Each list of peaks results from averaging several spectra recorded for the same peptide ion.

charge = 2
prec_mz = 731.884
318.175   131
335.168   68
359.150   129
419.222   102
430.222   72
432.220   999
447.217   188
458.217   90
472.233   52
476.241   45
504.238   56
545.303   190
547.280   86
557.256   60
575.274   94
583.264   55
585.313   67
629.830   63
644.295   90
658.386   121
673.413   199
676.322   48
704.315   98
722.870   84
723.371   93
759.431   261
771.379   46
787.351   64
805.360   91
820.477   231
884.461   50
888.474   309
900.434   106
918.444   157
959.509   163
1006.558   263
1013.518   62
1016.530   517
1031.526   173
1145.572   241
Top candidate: FGLEGAETLIPGMK, 99%
Modifications: none | Elemental formula: C66H107N15O20S | Share of listed intensity explained: 79% | Bond coverage: 10 of 13 | Stretches of unproven order: F1-G2, G12-K14
Annotation:
m/z 318.175: b3+
m/z 335.168: y3+
m/z 359.150: int GAET
m/z 419.222: a4+
m/z 432.220: y4+
m/z 447.217: b4+
m/z 476.241: a5+
m/z 504.238: b5+
m/z 545.303: y5+
m/z 547.280: a6+
m/z 575.274: b6+
m/z 629.830: y12++
m/z 658.386: y6+
m/z 676.322: a7+
m/z 704.315: b7+
m/z 722.870: parent-H2O++
m/z 723.371: parent-H2O++ isotope
m/z 759.431: y7+
m/z 787.351: b8-H2O+
m/z 805.360: b8+
m/z 888.474: y8+
m/z 900.434: b9-H2O+
m/z 918.444: b9+
m/z 959.509: y9+
m/z 1013.518: b10-H2O+
m/z 1016.530: y10+
m/z 1031.526: b10+
m/z 1145.572: y11+

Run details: Taxon: Zea mays. For these spectra the fragmentation method was CID.